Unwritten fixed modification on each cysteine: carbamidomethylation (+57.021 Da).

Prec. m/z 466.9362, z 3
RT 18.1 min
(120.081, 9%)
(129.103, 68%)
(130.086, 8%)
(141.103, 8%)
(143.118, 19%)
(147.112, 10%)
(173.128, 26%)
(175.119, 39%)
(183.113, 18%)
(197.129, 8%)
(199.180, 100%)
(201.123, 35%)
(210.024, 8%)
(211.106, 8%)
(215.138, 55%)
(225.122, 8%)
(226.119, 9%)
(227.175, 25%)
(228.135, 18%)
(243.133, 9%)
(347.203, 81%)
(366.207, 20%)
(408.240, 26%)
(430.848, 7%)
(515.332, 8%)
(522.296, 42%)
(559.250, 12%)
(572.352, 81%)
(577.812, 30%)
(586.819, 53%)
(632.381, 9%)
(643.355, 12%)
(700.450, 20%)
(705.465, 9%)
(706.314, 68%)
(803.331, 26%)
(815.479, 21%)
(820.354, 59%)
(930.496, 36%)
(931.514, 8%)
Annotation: -
Top candidate: no confident match

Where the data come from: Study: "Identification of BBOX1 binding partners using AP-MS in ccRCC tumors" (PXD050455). The sample material stems from Homo sapiens. Sample conditions: material: cell-derived xenograft tumor; extract: HA-agarose immunoprecipitate, tryptic digest. The protease here was trypsin. Fragment spectra were generated by HCD and measured on Q Exactive HF.